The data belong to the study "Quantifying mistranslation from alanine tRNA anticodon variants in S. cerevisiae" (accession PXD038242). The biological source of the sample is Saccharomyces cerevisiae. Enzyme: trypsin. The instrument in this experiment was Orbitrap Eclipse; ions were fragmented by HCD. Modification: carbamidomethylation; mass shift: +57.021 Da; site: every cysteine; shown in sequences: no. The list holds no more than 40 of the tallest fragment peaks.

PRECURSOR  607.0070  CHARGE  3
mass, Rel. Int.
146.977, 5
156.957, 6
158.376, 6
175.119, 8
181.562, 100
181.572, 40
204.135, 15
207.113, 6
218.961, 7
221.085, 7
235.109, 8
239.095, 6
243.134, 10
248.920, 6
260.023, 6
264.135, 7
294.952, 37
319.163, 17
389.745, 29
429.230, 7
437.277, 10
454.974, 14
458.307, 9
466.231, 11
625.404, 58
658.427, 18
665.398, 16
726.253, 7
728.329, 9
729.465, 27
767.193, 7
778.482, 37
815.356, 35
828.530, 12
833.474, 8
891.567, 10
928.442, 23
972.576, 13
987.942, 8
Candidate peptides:
- IPK[Acetyl]VQK[Acetyl]LLSDFFDGK (prob. 0.70)
- something unlisted (prob. 0.30)
Assigned peaks: 204.135 [y2 +GK]; 319.163 [y3 +D]; 466.231 [y4 +F]; 728.329 [y6 +DF]; 815.356 [y7 +S]; 928.442 [y8 +L]; 778.482 [b6]; 389.745 [b6++]; 891.567 [b7 +L]; 437.277 [b7-H2O++]; 665.398 [internal PK[Acetyl]VQK[Acetyl]]